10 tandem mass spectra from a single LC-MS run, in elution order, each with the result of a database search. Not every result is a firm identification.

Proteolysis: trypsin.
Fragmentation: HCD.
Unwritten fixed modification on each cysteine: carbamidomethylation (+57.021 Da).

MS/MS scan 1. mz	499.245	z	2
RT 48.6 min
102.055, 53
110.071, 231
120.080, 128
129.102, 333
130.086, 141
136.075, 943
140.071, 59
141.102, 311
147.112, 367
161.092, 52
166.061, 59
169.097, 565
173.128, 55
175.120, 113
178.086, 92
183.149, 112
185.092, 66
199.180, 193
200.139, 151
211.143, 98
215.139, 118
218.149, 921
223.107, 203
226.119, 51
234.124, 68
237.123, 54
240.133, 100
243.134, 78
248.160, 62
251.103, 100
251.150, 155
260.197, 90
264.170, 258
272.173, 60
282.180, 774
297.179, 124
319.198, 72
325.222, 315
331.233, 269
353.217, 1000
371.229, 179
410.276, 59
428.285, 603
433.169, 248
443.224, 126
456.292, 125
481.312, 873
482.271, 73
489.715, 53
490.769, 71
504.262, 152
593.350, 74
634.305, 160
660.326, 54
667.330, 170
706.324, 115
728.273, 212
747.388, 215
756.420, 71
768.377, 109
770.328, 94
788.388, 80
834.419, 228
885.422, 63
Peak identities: y1 +K (147.112) | y2 +T (248.160) | y3 +A (319.198) | y6 +EAD (634.305) | y7 +L (747.388) | y8 +S (834.419) | b2 +YS (251.103) | y1-H2O (129.102) | y1-NH3 (130.086) | a2 (223.107) | imm E (102.055) | imm Y (136.075)
Interpretation: YSLEADATK
Assignment confidence: 99%
Explained intensity: 22%
Bonds covered: 6 of 8

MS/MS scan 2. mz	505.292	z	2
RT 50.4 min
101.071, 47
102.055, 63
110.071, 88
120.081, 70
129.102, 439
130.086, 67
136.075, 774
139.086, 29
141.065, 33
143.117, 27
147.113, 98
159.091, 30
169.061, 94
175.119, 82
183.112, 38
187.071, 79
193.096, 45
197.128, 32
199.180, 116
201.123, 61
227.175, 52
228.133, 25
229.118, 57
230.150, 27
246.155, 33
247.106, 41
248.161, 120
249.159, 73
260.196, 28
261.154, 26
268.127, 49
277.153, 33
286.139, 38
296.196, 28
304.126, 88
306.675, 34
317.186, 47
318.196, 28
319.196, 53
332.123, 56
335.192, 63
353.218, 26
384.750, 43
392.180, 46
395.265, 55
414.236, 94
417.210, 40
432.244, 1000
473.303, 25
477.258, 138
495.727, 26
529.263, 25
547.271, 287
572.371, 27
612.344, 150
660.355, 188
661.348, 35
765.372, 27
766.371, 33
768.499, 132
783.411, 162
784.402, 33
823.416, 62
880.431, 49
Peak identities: y1 +R (175.119) | y6 (612.344) | y6 2+ (306.675) | y8 +GN (783.411) | b2 +IL (227.175) | y8-NH3 (766.371) | a2 (199.180)
Interpretation: ILGNPTAAPR
Assignment confidence: 90%
Explained intensity: 10%
Bonds covered: 3 of 9
Looks chimeric with: EGYLDPSTK/2 at m/z 505.25, with y1 (147.113) | b2 (187.071) | y2 (248.161) | y3 (335.192) | y4 (432.244) | y5 (547.271) | y6 (660.355) | y7 (823.416)

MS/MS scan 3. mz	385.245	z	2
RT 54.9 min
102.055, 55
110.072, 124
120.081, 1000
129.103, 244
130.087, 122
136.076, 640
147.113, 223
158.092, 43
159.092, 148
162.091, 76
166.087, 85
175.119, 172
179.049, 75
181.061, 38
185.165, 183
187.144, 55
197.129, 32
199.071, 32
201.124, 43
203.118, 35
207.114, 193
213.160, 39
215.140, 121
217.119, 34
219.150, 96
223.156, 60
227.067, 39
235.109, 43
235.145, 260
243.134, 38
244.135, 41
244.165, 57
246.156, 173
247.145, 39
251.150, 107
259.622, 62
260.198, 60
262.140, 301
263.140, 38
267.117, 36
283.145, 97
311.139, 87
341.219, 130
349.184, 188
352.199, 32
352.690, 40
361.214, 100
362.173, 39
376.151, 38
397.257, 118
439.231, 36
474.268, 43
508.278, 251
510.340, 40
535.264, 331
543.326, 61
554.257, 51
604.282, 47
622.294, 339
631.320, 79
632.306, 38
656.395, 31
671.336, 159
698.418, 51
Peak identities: y1 +K (147.113) | y2 +P (244.165) | y3 +P (341.219) | y6 +TIT (656.395) | b2 +LT (215.140) | y1-H2O (129.103) | y1-NH3 (130.087) | b2-H2O (197.129) | a2 (187.144)
Interpretation: LTITPPK
Assignment confidence: 90%
Explained intensity: 13%
Bonds covered: 5 of 6

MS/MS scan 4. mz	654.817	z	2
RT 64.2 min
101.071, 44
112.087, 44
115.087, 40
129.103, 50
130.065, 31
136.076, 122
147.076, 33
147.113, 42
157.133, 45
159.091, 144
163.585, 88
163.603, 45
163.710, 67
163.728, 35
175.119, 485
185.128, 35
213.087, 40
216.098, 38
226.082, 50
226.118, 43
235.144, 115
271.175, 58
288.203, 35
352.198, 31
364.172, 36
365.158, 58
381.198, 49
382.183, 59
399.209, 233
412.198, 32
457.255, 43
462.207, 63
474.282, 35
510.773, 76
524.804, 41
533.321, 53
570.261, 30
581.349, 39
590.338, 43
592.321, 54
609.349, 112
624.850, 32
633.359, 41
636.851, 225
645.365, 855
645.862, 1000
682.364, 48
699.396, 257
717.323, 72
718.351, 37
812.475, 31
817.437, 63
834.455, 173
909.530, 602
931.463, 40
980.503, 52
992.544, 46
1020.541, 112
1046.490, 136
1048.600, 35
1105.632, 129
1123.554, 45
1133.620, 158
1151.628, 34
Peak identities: y1 +R (175.119) | y4 +EHE (570.261) | y7 +TLF (931.463) | y8 +D (1046.490) | a2 (235.144) | imm R-NH3 (112.087) | imm Y (136.076)
Interpretation: YVDTLFEHER
Assignment confidence: 90%
Explained intensity: 14%
Bonds covered: 4 of 9

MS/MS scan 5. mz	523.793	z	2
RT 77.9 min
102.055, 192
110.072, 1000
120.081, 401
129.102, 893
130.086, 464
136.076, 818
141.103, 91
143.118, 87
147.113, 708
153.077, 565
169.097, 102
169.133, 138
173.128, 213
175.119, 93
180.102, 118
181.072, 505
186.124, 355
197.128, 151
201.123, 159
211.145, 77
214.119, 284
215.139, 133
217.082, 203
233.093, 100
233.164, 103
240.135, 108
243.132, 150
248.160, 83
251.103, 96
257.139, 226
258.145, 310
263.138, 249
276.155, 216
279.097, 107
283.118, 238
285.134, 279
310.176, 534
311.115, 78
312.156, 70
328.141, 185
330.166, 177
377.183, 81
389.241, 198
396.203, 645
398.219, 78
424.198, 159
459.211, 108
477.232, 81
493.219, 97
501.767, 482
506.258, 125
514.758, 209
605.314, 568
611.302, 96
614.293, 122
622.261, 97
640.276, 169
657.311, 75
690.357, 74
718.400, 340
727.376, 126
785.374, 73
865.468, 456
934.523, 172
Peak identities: y1 +K (147.113) | y2 +E (276.155) | b2 +TL (215.139) | b3 +D (330.166) | b4 +E (459.211) | y1-H2O (129.102) | y1-NH3 (130.086) | y2-H2O (258.145) | b2-H2O (197.128) | b3-H2O (312.156) | imm E (102.055)
Interpretation: TLDELVVEK via the M+1 peak
Assignment confidence: 80%

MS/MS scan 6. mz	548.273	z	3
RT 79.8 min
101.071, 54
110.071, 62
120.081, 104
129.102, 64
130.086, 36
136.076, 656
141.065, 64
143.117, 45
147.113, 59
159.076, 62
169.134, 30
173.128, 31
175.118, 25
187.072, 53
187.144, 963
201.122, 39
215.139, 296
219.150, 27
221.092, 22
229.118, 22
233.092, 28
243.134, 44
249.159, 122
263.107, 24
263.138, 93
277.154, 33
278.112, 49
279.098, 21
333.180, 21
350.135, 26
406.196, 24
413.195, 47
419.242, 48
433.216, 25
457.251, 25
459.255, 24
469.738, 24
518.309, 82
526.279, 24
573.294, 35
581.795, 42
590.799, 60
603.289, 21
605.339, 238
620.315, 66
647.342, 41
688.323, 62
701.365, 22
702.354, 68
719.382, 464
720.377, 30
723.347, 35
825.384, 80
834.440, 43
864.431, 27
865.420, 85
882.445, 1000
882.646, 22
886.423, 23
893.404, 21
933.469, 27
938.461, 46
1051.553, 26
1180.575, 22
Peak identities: y1 +K (147.113) | y5 (459.255) | y6 +N (573.294) | y7 +D (688.323) | y8 +H (825.384) | y8 2+ (413.195) | y9 +L (938.461) | y9 2+ (469.738) | y10 +L (1051.553) | y10 2+ (526.279) | y11 2+ +E (590.799) | y12 2+ +I (647.342) | b2 +AD (187.072) | b3 +Y (350.135) | y1-H2O (129.102) | y1-NH3 (130.086) | y2-NH3 (201.122) | y11-H2O 2+ (581.795) | a2 (159.076) | YIE internal (406.196) | imm H (110.071) | imm Y (136.076)
Interpretation: ADYIELLHDNPSGAK
Assignment confidence: 99%
Explained intensity: 26%
Bonds covered: 10 of 14

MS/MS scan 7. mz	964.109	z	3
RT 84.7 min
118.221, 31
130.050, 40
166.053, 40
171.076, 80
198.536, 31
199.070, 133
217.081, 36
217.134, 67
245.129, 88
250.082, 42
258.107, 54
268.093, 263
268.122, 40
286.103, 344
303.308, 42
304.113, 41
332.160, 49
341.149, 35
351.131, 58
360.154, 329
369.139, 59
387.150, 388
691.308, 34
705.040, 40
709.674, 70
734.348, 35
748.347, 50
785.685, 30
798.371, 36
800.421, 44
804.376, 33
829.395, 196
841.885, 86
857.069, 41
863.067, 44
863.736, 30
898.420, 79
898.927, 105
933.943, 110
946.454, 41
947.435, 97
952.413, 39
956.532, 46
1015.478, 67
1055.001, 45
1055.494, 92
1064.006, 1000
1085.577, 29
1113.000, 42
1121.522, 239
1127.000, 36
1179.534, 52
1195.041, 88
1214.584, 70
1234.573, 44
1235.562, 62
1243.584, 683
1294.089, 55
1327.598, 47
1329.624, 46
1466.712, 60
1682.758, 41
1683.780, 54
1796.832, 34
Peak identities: y7 (800.421) | y8 +R (956.532) | y9 +E (1085.577) | y11 +DE (1329.624) | y12 +H (1466.712) | y13 2+ +E (798.371) | y14 +S (1682.758) | y14 2+ (841.885) | y15 2+ +L (898.420) | y16 2+ +A (933.943) | y17 2+ +Y (1015.478) | y18 2+ +P (1064.006) | y19 2+ +D (1121.522) | y20 2+ +F (1195.041) | y21 2+ +P (1243.584) | y22 2+ +T (1294.089) | y22 3+ (863.067) | b1 +[Acetyl]-S (130.050) | b2 +S (217.081) | b3 +S (304.113) | y18-H2O 2+ (1055.001) | y18-NH3 2+ (1055.494) | y19-NH3 2+ (1113.000) | y21-H2O 2+ (1234.573) | b2-H2O (199.070) | b3-H2O (286.103) | b4-H2O (387.150) | PF-CO internal (217.134) | PF internal (245.129) | PYA internal (332.160) | PFD internal (360.154) | PFDPYA internal (691.308) | y15 2+ isotope (898.927)
Interpretation: [Acetyl]-SSSTPFDPYALSEHDEERPQNVQSK
Assignment confidence: 99%
Explained intensity: 72%
Bonds covered: 17 of 24

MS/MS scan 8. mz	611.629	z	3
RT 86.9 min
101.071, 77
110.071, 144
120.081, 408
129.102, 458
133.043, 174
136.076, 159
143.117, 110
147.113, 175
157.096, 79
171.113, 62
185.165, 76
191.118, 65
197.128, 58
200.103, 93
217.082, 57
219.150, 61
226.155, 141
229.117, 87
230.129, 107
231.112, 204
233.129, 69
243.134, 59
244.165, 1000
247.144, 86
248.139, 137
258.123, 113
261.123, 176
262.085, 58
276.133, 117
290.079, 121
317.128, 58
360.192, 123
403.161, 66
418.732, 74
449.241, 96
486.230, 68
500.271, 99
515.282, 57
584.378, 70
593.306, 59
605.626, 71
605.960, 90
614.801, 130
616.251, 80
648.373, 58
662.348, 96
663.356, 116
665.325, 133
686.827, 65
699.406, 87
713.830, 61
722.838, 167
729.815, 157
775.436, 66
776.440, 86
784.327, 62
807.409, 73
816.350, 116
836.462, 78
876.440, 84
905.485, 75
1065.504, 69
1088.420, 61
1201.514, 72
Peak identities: y1 +K (147.113) | y2 +P (244.165) | y5 +LNL (584.378) | y6 +D (699.406) | y7 +H (836.462) | y7 2+ (418.732) | y8 2+ +Y (500.271) | y11 2+ +GGD (614.801) | y12 2+ +T (665.325) | y13 2+ +D (722.838) | b2 +QF (276.133) | y1-H2O (129.102) | y2-H2O (226.155) | y13-H2O 2+ (713.830) | b2-H2O (258.123) | b4-H2O (486.230) | b8-H2O (816.350) | b11-H2O 2+ (616.251) | b13-H2O 2+ (729.815) | a1 (101.071) | a2 (248.139) | precursor-H2O 3+ (605.626) | precursor-NH3 3+ (605.960) | DT internal (217.082) | ID internal (229.117) | imm H (110.071) | imm F (120.081) | imm Y (136.076)
Interpretation: QFIDTGGDYHDLNLPK
Assignment confidence: 99%
Explained intensity: 60%
Bonds covered: 10 of 15
Looks chimeric with: GVCEIFGVDPK/2 at m/z 610.80, with b2 (157.096) | b3 (317.128) | y5 (515.282) | y6 (662.348) | y7 (775.436)

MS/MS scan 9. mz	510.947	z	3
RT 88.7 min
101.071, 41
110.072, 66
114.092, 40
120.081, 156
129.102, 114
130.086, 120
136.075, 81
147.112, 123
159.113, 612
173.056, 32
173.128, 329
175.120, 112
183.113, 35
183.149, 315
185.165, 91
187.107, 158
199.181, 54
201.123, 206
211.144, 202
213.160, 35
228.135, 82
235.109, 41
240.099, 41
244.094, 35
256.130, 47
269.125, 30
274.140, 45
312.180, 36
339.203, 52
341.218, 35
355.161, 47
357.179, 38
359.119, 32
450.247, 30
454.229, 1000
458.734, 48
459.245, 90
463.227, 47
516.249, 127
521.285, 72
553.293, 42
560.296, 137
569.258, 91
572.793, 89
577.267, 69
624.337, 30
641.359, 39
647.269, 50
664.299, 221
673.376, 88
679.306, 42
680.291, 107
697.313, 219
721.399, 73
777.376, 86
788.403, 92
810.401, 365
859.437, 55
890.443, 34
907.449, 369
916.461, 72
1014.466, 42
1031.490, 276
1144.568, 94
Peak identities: y1 +R (175.120) | y4 +SSN (463.227) | y5 +N (577.267) | y6 +S (664.299) | y7 +L (777.376) | y10 2+ +TQI (560.296) | b2 +LN (228.135) | b3 +L (341.218) | b6 +ATQ (641.359) | y6-NH3 (647.269) | b6-NH3 (624.337) | imm Q (101.071)
Interpretation: LNLATQILSNSSNR
Assignment confidence: 90%
Explained intensity: 12%
Bonds covered: 9 of 13

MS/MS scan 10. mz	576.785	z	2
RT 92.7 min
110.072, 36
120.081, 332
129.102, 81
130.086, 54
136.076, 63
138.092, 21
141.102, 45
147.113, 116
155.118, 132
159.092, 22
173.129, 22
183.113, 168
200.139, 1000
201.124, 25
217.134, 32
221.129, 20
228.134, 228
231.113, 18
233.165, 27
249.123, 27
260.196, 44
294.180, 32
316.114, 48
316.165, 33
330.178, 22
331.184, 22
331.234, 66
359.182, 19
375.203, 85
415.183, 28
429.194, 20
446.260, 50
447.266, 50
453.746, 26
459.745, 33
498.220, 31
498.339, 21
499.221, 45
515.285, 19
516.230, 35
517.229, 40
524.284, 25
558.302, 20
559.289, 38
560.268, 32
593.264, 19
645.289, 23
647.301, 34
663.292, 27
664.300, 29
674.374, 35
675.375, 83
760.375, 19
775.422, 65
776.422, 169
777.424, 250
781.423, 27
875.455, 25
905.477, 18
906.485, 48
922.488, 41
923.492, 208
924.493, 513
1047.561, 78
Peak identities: y4 (498.339) | y7 +FDD (875.455) | imm F (120.081) | imm Y (136.076)
Interpretation: YNFDDIPIR
Assignment confidence: 55%